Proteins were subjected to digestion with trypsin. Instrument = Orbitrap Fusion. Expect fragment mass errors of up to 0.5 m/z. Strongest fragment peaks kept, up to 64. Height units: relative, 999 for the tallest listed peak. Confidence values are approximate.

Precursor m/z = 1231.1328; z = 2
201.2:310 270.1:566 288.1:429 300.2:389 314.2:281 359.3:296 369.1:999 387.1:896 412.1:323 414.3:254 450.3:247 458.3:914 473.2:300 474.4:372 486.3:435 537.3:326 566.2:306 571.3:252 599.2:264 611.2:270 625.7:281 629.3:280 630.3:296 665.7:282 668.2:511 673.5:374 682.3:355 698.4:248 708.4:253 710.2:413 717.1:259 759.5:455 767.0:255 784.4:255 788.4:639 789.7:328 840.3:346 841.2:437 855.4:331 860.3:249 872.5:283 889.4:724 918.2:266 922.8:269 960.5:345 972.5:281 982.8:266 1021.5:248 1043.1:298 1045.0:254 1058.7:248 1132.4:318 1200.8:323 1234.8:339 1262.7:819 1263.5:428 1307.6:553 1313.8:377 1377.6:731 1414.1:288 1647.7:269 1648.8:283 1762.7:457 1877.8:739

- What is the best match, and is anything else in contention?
  SVTVVVNDGNVDSNTATTTINIAR (secure)

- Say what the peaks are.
  - b(4)-18, 369.1
- b(4), 387.1
- y(12), 1262.7
- y(13), 1377.6
- y(8), 889.4
- y(7), 788.4
- b(3)-18, 270.1
- y(17), 1762.7
- b(5), 486.3
- b(3), 288.1
- y(12) 13C, 1263.5
- b(7)-17, 682.3
- y(9), 960.5
- y(4), 473.2
- y(3), 359.3
- y(16) 13C, 1648.8
- y(16), 1647.7